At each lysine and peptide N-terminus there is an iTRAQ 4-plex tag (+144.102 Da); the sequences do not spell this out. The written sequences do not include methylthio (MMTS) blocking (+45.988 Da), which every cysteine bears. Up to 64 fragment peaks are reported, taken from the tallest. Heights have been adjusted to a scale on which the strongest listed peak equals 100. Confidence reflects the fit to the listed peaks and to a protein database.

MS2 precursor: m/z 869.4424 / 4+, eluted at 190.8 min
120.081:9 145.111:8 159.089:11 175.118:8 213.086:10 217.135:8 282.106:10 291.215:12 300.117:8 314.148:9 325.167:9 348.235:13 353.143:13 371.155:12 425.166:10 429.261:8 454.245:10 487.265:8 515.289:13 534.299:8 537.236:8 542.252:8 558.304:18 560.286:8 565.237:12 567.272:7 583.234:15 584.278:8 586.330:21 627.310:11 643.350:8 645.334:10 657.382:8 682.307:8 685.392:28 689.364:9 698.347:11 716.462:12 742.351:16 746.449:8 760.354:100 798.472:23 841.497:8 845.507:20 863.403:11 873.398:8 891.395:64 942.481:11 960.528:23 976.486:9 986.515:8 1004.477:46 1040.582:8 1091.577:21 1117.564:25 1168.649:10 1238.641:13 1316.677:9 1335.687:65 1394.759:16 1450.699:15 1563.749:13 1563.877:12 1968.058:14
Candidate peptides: {"GINESDMILLPDPDSAVLDPFMDETTLLLR": "near certain"}
Formula: C150[13C]3H248N35[15N]O51S2; Share of listed intensity explained: 59%; Bond coverage: 15 of 29; Protein: Glutamine synthetase (glnA, P07804); Species: Acidithiobacillus ferrooxidans; Residues whose order the peaks leave open: G1-N3, L10-L18, T25-L29
Assignments:
ion	m/z
y1 +R	175.118
y6	716.462
y7 +E	845.507
y8 +D	960.528
y9 +M	1091.577
y10 +F	1238.641
y11 +P	1335.687
y12 +D	1450.699
b3 +GIN	429.261
b4 +E	558.304
b5 +S	645.334
b6 +D	760.354
b7 +M	891.395
b8 +I	1004.477
b9 +L	1117.564
b5-H2O	627.310
b6-H2O	742.351
b7-H2O	873.398
a7	863.403
a8	976.486
int PD	213.086
int PDS-H2O	282.106
int PDS	300.117
int PDSA	371.155
int PDPD	425.166
int PDPDSA	583.234
immonium F	120.081

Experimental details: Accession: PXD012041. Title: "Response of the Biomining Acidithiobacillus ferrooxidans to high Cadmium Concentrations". Taxonomy: Acidithiobacillus ferrooxidans ATCC 53993. The sample: strain: ATCC 53993; material: cells; itraq mix: control (114), adapted to 100 mM CdSO4 (115), 60 min shock in 75 mM CdSO4 (116). The protease here was trypsin. Which instrument? TripleTOF 5600.